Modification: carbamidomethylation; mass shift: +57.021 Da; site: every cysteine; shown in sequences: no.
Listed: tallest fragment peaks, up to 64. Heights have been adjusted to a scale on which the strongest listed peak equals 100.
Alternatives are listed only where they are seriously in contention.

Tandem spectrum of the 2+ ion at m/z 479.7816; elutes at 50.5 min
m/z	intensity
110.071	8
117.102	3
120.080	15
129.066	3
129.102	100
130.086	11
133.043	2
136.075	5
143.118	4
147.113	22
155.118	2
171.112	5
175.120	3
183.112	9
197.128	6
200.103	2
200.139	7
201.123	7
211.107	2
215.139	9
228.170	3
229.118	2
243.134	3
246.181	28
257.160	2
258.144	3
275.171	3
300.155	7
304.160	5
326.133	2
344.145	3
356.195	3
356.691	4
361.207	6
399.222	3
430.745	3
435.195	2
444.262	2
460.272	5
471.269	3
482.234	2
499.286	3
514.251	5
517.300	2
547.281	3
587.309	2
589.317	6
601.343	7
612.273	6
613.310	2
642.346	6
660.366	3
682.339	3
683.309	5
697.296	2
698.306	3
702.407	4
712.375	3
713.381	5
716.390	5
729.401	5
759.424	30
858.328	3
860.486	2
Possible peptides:
- AKGLEVDVK (0.99)
PTMs: none
Theoretical neutral mass: 957.5495 Da
Precursor mass error: -0.9 ppm
Backbone bonds with an ion: 8 of 8
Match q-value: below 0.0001
Protein: AHNAK nucleoprotein (Ahnak, E9Q616)
Species: Mus musculus
Observed mass: 957.549 Da
Residues whose order the peaks leave open: none
Annotation:
110.071	8	?
117.102	3	?
120.080	15	?
129.066	3	?
129.102	100	y1-H2O
130.086	11	y1-NH3
133.043	2	?
136.075	5	?
143.118	4	?
147.113	22	y1
155.118	2	?
171.112	5	?
175.120	3	?
183.112	9	b2-NH3
197.128	6	?
200.103	2	?
200.139	7	b2
201.123	7	?
211.107	2	?
215.139	9	?
228.170	3	y2-H2O
229.118	2	?
243.134	3	?
246.181	28	y2
257.160	2	b3
258.144	3	?
275.171	3	?
300.155	7	internal-GLE
304.160	5	?
326.133	2	internal-EVD-H2O
344.145	3	internal-EVD
356.195	3	?
356.691	4	?
361.207	6	y3
399.222	3	internal-GLEV
430.745	3	?
435.195	2	?
444.262	2	y8²⁺
460.272	5	y4
471.269	3	prec-NH3²⁺
482.234	2	?
499.286	3	b5
514.251	5	?
517.300	2	?
547.281	3	?
587.309	2	?
589.317	6	y5
601.343	7	?
612.273	6	?
613.310	2	?
642.346	6	?
660.366	3	?
682.339	3	?
683.309	5	?
697.296	2	?
698.306	3	?
702.407	4	y6
712.375	3	?
713.381	5	b7
716.390	5	?
729.401	5	?
759.424	30	y7
858.328	3	?
860.486	2	?

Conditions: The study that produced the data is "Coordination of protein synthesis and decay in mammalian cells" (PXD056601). Species of origin: Mus musculus. For digestion, trypsin was used. Acquisition details: instrument Orbitrap Exploris 480, fragmentation HCD.